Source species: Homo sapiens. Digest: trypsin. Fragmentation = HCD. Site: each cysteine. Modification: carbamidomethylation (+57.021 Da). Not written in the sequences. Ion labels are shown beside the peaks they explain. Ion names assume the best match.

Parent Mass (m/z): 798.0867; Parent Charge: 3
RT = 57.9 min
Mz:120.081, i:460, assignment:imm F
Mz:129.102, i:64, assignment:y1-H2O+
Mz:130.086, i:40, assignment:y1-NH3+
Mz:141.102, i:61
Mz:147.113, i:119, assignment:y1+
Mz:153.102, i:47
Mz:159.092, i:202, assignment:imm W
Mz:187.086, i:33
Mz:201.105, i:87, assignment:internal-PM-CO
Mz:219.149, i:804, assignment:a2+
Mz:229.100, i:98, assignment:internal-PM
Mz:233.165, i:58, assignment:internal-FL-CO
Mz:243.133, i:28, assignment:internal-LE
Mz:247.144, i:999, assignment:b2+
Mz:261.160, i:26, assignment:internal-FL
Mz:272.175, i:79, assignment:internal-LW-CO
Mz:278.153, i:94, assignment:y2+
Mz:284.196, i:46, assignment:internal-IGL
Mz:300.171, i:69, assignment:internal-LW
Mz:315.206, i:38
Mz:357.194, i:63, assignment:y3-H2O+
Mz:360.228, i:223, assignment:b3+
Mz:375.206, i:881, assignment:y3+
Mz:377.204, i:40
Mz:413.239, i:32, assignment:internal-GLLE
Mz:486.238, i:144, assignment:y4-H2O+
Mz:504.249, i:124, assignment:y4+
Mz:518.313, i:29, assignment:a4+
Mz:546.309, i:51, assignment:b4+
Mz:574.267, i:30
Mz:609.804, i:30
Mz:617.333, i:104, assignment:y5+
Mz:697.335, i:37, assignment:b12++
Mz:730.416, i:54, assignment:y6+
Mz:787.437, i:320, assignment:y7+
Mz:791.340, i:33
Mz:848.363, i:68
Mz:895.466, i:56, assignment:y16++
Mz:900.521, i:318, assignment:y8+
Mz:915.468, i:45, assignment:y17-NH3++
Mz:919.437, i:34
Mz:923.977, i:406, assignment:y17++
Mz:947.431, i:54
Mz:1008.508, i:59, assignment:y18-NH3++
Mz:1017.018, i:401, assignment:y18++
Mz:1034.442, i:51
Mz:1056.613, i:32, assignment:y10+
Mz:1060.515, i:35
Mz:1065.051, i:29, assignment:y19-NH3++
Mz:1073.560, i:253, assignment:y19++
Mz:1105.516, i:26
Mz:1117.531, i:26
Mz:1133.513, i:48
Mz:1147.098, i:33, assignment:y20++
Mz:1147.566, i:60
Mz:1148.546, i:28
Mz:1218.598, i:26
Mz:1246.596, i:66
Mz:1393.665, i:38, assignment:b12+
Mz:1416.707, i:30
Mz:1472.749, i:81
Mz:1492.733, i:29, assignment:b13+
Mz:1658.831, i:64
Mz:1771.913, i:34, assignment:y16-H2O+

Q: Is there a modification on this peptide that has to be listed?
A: No modifications to list.

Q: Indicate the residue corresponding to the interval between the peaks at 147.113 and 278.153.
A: The separation is 131.040, consistent with methionine (M) at residue mass 131.040.

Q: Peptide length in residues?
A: The peptide has 21 residues.

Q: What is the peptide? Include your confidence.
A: VFLWGSFRDNNGVIGLLEPMK [99%]

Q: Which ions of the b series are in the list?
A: b2, b3, b4, b12 and b13.

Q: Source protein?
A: Regulator of chromosome condensation (RCC1, P18754), residues 140 to 160.

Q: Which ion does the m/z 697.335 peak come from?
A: m/z 697.335 = b12++; the first 12 residues (VFLWGSFRDNNG), charge 2+.